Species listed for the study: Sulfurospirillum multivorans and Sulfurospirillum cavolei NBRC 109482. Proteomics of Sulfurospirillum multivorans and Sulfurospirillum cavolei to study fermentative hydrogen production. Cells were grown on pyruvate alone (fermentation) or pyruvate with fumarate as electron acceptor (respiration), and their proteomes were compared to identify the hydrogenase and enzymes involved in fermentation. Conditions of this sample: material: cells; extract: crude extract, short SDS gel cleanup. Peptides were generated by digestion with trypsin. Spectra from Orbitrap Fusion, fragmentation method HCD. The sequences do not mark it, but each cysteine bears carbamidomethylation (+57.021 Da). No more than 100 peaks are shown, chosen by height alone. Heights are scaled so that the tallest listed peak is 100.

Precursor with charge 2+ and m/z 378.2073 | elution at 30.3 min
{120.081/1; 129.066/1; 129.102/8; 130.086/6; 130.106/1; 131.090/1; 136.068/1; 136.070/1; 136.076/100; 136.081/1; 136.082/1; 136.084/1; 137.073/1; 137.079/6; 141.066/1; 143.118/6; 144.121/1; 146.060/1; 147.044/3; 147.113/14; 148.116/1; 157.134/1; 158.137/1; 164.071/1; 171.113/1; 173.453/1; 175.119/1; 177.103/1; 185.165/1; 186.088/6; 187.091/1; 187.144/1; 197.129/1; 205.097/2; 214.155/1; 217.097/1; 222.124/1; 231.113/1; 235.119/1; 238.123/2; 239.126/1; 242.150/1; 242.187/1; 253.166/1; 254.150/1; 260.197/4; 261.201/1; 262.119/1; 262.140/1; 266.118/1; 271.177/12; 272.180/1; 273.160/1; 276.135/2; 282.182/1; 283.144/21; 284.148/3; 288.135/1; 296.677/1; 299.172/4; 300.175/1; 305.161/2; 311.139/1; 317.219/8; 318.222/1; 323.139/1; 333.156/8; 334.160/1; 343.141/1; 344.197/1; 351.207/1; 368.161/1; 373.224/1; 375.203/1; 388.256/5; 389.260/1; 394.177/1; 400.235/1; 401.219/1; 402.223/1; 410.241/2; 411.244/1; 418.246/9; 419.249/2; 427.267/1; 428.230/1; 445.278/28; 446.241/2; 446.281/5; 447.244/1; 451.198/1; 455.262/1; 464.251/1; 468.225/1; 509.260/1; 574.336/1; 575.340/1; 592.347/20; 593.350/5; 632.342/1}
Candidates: {"YFGAGIK": "secure"}
Modifications: none | Monoisotopic mass: 754.4014 Da | Error: -1.8 ppm | Intensity explained: 80% | Cleavages seen: 6 of 6 | Order not shown by the fragments: none
Ions assigned:
immonium Y	136.08
y5	445.28
a2	283.14
y6	592.35
y1	147.11
y3	317.22
y1-H2O	129.10
int. FGAG	333.16
y1-NH3	130.09
int. GI-CO	143.12
int. GAG	186.09
y6 isotope	593.35
y4	388.26
y5 isotope	446.28
y2	260.20
int. GAGI	299.17
a2 isotope	284.15
int. FG	205.10
int. FGA	276.14
b2	311.14
int. FGAG isotope	334.16
y3 isotope	318.22
int. GA	129.07
y2-H2O	242.19
immonium F	120.08
b3	368.16
y1 isotope	148.12
y4 isotope	389.26
int. GI	171.11
int. FG-CO	177.10
y2 isotope	261.20
y1-H2O isotope	130.11
int. GAGI isotope	300.18
int. GI-CO isotope	144.12
y1-NH3 isotope	131.09
int. GAG isotope	187.09
y6 2+	296.68
int. AGI	242.15